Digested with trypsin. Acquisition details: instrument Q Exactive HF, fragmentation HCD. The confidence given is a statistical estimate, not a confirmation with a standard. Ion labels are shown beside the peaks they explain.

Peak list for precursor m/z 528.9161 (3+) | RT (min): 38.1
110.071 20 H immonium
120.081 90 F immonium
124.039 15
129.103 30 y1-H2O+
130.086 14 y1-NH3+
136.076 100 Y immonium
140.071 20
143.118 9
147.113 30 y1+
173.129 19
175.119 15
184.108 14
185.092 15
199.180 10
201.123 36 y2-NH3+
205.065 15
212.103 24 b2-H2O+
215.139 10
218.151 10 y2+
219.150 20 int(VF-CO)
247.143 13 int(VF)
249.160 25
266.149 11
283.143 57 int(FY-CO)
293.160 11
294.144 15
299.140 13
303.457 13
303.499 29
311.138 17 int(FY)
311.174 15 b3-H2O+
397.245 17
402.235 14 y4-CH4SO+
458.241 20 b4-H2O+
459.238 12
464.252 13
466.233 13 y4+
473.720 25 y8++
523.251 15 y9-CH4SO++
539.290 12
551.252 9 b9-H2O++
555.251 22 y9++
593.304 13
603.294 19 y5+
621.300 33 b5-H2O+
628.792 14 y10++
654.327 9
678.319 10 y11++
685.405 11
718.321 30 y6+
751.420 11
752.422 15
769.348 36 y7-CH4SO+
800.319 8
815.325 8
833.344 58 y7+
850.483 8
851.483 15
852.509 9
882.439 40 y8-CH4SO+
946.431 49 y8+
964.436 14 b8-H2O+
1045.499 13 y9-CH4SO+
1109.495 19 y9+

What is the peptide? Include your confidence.
QTVFYLDDHM[+15.9949]TAK
Confidence: firm, 99%

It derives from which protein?
type I protein arginine methyltransferase (CG6554, C0MJ37), residues 319 to 331 (other genes whose proteins hold it: 1).

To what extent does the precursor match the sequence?
A theoretical m/z of 528.9169 puts the error at -1.6 ppm.

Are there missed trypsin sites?
None.

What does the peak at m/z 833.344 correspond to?
Peak at m/z 833.344, assigned y7+: the last 7 residues (DDHMTAK), charge 1+.